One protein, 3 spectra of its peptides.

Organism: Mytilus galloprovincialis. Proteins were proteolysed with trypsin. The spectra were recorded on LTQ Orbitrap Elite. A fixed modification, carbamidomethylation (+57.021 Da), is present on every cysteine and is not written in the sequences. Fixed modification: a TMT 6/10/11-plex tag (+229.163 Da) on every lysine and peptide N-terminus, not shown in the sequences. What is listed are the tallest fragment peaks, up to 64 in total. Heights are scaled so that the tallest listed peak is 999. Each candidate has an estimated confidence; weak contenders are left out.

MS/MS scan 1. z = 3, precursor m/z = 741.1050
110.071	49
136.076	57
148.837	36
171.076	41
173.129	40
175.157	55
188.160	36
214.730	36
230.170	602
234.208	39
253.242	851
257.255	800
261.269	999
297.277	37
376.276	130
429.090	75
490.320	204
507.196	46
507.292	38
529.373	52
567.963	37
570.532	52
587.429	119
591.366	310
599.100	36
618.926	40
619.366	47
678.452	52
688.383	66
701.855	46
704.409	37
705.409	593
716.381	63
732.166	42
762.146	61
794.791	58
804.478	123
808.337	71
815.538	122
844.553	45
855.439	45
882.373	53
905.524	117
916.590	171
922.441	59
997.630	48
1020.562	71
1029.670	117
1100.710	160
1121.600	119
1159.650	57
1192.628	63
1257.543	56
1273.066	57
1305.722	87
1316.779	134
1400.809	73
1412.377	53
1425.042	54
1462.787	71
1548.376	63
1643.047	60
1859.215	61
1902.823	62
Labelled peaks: 376.276 y1+ +K, 490.320 y2+ +N, 591.366 y3+ +T, 705.409 y4+ +N, 804.478 y5+ +V, 905.524 y6+ +T, 1121.600 y8+ +TD, 1192.628 y9+ +A, 1305.722 y10+ +L, 587.429 b1+ +K, 815.538 b3+ +VE, 916.590 b4+ +T, 1029.670 b5+ +L, 1100.710 b6+ +A, 1316.779 b8+ +TD, 688.383 y4-NH3+, 1400.809 b9-NH3+, 230.170 intact tag
Proposed peptides:
#1 KVETLATDTVNTNK (confidence 0.99)

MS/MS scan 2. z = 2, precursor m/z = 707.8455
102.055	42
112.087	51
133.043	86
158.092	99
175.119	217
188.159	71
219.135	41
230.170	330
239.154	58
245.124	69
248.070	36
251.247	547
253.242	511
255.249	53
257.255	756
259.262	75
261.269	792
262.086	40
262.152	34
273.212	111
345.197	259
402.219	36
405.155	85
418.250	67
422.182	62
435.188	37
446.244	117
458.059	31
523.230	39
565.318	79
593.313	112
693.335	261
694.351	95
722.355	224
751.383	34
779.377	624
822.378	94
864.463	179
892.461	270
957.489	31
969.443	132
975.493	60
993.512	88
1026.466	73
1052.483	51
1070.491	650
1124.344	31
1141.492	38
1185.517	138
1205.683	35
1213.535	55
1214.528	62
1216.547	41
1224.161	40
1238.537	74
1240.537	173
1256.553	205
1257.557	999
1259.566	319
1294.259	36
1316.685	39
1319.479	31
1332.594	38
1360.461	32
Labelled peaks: 175.119 y1+ +R, 262.152 y2+ +S, 422.182 y3+ +C, 523.230 y4+ +T, 693.335 y6+ +GL, 822.378 y7+ +E, 969.443 y8+ +F, 1070.491 y9+ +T, 345.197 b1+ +D, 446.244 b2+ +T, 593.313 b3+ +F, 722.355 b4+ +E, 779.377 b5+ +G, 892.461 b6+ +L, 993.512 b7+ +T, 158.092 y1-NH3+, 245.124 y2-NH3+, 405.155 y3-NH3+, 1052.483 y9-H2O+, 975.493 b7-H2O+, 418.250 a2+, 565.318 a3+, 751.383 a5+, 864.463 a6+, 435.188 int. TFEG, 102.055 imm E, 112.087 imm R-NH3, 133.043 imm C(cam), 230.170 intact tag
Proposed peptides:
#1 DTFEGLTCSR (confidence 0.99)

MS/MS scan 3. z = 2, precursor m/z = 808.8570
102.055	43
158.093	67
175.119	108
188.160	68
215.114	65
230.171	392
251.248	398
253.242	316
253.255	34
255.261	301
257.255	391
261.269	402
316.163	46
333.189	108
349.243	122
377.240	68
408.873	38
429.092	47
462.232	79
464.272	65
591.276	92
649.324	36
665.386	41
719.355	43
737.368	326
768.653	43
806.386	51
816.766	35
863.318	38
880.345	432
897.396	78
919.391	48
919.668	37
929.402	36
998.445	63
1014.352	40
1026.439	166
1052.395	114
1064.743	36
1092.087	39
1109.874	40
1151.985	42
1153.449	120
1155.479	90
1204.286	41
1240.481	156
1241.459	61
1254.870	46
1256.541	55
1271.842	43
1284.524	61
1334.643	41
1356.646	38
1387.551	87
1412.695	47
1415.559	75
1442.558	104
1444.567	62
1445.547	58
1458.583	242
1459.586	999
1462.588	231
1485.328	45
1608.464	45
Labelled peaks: 175.119 y1+ +R, 333.189 y3+ +TG, 462.232 y4+ +E, 591.276 y5+ +E, 880.345 y7+ +CE, 1052.395 y9+ +GD, 1153.449 y10+ +T, 1240.481 y11+ +S, 377.240 b1+ +F, 464.272 b2+ +S, 737.368 b5+ +TGD, 897.396 b6+ +C, 1026.439 b7+ +E, 1155.479 b8+ +E, 1284.524 b9+ +E, 158.093 y1-NH3+, 215.114 y2-NH3+, 316.163 y3-NH3+, 863.318 y7-NH3+, 719.355 b5-H2O+, 349.243 a1+, 998.445 a7+, 102.055 imm E, 230.171 intact tag
Proposed peptides:
#1 FSTGDCEEETGR (confidence 0.99)

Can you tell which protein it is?
Laminin, alpha 3/5 (MGAL_10B077704, A0A8B6G9Q8).